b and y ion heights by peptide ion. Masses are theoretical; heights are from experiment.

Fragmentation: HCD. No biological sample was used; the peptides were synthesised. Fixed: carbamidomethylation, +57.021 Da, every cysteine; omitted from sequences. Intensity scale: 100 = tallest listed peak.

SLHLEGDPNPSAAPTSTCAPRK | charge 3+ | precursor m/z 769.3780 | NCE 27
338.1823 17 b3
400.2667 4 y3
410.2107 2 y7^2
451.2664 8 b4
471.3038 3 y4
482.2302 7 b9^2
509.2609 50 y9^2
530.7565 5 b10^2
544.7795 15 y10^2
574.2725 9 b11^2
580.3090 12 b5
609.7911 7 b12^2
631.3344 4 y5
645.3097 7 b13^2
672.3405 25 y13^2
732.3821 5 y6
752.3574 32 b7
777.8883 18 y15^2
819.4141 8 y7
849.4101 3 b8
863.9125 5 y17^2
920.4619 10 y8
928.4338 9 y18^2
963.4531 47 b9
984.9758 11 y19^2
1017.5146 100 y9
1088.5518 22 y10
1147.5378 2 b11
1159.5889 14 y11
1218.5750 6 b12
1246.6208 4 y12
1289.6121 15 b13
1343.6736 6 y13

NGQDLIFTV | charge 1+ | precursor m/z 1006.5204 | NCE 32
219.1339 11 y2
300.1302 37 b3
415.1572 100 b4
528.2413 72 b5
641.3253 16 b6
889.4414 7 b8

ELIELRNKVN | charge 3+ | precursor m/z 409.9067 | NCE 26
243.1339 15 b2
315.6877 14 y5^2
356.2180 2 b3
372.2298 44 y6^2
436.7511 100 y7^2
493.2931 70 y8^2
549.8351 4 y9^2
630.3682 10 y5
743.4523 7 y6
872.4948 2 y7

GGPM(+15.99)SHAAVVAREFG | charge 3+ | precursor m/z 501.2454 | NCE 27
115.0502 14 b2
212.1030 3 b3
223.1077 3 y2
292.1183 8 b6^2
327.6368 19 b7^2
339.6821 20 y6^2
359.1384 2 b4
363.1554 35 b8^2
389.2163 6 y7^2
412.6896 15 b9^2
462.2238 4 b10^2
508.2514 10 y4
528.7829 5 y10^2
572.2989 10 y11^2
575.7929 2 b12^2
579.2885 84 y5
583.2293 4 b6
640.3142 6 b13^2
645.8166 19 y12^2
654.2664 4 b7
678.3569 100 y6
694.3430 59 y13^2
713.8484 3 b14^2
725.3035 26 b8
777.4254 42 y7
824.3719 21 b9
848.4625 20 y8
919.4996 8 y9
1056.5585 1 y10

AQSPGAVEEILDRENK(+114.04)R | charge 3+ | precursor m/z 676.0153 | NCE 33
175.1190 4 y1
200.1030 24 b2
287.1350 10 b3
408.7254 7 y5^2
417.2568 1 y2
522.7809 1 y7^2
531.2997 3 y3
579.3229 5 y8^2
643.8442 7 y9^2
660.3423 3 y4
708.3655 16 y10^2
757.8997 17 y11^2
793.4183 19 y12^2
816.4435 7 y5
821.9290 47 y13^2
870.4554 100 y14^2
913.9714 99 y15^2

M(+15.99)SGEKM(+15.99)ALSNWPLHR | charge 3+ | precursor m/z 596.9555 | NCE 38
175.1190 31 y1
235.0747 6 b2
261.6610 9 y4^2
312.1779 13 y2
384.1568 5 b7^2
421.1388 4 b4
425.2619 12 y3
522.3147 100 y4
549.2337 3 b5
708.3940 14 y5
767.3062 7 b7
821.4119 3 y14^2
822.4370 11 y6
909.4689 22 y7
1022.5530 4 y8
1093.5901 3 y9

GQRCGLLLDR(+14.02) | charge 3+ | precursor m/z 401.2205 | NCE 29
186.0873 3 b2
189.1346 42 y1
209.1264 3 y3^2
265.6685 4 y4^2
280.1239 2 b5^2
304.1616 31 y2
336.6660 3 b6^2
342.1884 6 b3
417.2456 100 y3
502.2191 11 b4
508.7871 19 y8^2
530.3297 78 y4
559.2405 23 b5
643.4138 3 y5
672.3246 41 b6
700.4352 2 y6
785.4087 7 b7

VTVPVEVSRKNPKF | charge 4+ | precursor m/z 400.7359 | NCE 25
166.0863 5 y1
201.1234 19 b2
300.1918 3 b3
325.8627 5 y8^3
391.2340 6 y3
397.2445 16 b4
434.2506 100 y11^3
438.7561 19 y7^2
467.2734 12 y12^3
488.2903 40 y8^2
496.3130 4 b5
505.2769 1 y4
552.8116 59 y9^2
602.3458 17 y10^2
625.3555 1 b6
650.8723 84 y11^2